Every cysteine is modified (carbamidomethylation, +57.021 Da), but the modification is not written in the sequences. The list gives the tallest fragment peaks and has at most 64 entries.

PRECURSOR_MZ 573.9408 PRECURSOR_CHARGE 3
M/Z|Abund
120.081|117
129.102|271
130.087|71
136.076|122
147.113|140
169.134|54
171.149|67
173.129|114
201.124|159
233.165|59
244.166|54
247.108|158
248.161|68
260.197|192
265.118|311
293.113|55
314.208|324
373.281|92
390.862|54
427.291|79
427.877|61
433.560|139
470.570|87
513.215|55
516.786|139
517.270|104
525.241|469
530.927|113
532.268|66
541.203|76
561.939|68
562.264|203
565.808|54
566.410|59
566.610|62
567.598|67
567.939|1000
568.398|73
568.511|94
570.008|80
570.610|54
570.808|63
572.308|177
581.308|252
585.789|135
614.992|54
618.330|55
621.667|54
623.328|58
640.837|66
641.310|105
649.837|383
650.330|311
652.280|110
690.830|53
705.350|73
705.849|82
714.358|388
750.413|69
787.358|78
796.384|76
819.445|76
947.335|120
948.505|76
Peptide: EYEHEMERLAREK (confidence 0.90)
Mods: none | Error: -2.4 ppm | Bond coverage: 6 of 12 | From protein: Max-binding protein MNT (MNT, Q99583) | Organism: Homo sapiens | Measured neutral mass: 1718.801 Da
Fragment assignments: y1-18 129.10 | y1-17 130.09 | Imm-Y 136.08 | y1 147.11 | a2 265.12 | b2 293.11 | y10^3 433.56 | y8^2 516.79 | y12^3 530.93 | b4-18 541.20 | precursor-18^3 567.94 | y9-18^2 572.31 | y9^2 581.31 | y10-18^2 640.84 | y10^2 649.84 | y11-18^2 705.35 | y11-17^2 705.85 | y11^2 714.36 | b12^2 787.36

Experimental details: The sample under study is from Homo sapiens. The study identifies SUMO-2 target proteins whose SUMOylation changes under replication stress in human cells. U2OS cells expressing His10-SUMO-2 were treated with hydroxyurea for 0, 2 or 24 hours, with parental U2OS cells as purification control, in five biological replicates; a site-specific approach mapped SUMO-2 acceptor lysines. Sample details: strain: U2OS; treatment: hydroxyurea; time: 24 h; extract: His10-SUMO-2 conjugate purification (denaturing). Enzymatic digestion was performed using trypsin. Fragmentation type: HCD.